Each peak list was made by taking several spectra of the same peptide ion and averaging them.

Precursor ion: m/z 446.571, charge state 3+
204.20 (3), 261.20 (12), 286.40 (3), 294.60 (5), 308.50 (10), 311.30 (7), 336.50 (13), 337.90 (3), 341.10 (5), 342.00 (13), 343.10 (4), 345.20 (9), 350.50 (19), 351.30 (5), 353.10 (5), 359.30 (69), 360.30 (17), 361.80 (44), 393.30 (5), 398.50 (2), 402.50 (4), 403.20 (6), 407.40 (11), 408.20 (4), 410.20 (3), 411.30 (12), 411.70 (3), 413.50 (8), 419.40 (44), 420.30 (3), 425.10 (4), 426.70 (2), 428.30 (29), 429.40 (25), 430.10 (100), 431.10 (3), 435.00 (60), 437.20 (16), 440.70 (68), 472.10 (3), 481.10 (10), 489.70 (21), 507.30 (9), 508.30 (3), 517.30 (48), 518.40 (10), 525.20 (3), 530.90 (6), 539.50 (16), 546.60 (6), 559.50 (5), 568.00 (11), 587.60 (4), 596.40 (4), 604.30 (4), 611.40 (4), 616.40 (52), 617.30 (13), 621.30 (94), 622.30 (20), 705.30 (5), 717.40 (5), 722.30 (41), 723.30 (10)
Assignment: RFVNVTNM(ox)VGGK - almost certain
Mods: oxidation on M8
Chemical formula: C57H96N18O17S
Calculated mass: 1336.6922 Da
Matched intensity: 55%
Cleavages seen: 9 of 11
Interpreted peaks:
y2 204.20
y3 261.20
y5 507.30
y6 621.30
y6 2+ 311.30
y7 722.30
y7 2+ 361.80
y8 2+ 411.30
b3 403.20
b4 517.30
b5 616.40
b6 717.40
b6 2+ 359.30
b8 2+ 489.70
b9 2+ 539.50
b10 2+ 568.00
b11 2+ 596.40
b7-H2O 2+ 407.40
precursor-H2O 3+ 440.70
y5 M+1 508.30
b4 M+1 518.40
b5 M+1 617.30
y6 M+1 622.30
y7 M+1 723.30

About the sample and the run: The analysed material came from Schizosaccharomyces pombe. Fragmentation used: CID. Fragment masses are of low resolution, good to about 0.5 m/z.